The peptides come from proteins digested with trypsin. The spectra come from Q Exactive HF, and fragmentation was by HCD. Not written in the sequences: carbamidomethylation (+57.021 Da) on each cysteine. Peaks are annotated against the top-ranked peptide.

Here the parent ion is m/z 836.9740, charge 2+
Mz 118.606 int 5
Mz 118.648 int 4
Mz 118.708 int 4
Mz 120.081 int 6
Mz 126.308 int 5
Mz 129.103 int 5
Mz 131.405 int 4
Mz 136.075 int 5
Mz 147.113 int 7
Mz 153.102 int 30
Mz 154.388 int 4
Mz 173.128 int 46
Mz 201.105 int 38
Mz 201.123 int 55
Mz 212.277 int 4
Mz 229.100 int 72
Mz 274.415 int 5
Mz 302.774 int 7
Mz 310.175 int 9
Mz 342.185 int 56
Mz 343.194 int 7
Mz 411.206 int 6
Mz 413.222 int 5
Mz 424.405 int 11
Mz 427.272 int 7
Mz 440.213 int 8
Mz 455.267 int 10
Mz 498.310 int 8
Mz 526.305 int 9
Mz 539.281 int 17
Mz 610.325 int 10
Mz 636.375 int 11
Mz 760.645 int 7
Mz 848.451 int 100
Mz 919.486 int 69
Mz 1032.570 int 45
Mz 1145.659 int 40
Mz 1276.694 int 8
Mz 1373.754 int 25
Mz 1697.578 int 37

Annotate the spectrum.
y1-H2O at 129.103, Imm-Y at 136.075, y1 at 147.113, a2 at 173.128, internal PM-CO at 201.105, b2 at 201.123, internal PM at 229.100, y2 at 310.175, internal PML at 342.185, internal PDNL at 440.213, internal PMLL at 455.267, internal PMLLA at 526.305, internal PDNLV at 539.281, y5 at 636.375, y7 at 848.451, y8 at 919.486, y9 at 1032.570, y10 at 1145.659, y11 at 1276.694, y12 at 1373.754

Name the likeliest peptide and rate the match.
SLVPMLLAPDNLVYK
Posterior probability: 0.99

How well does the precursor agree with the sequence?
Calculated m/z: 836.9708; error: +3.9 ppm.

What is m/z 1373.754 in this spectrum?
The ion y12 accounts for m/z 1373.754: the last 12 residues (PMLLAPDNLVYK), charge 1+.

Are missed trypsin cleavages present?
None were missed.

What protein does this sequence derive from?
Atlastin (atl, Q9VC57), residues 274 to 288.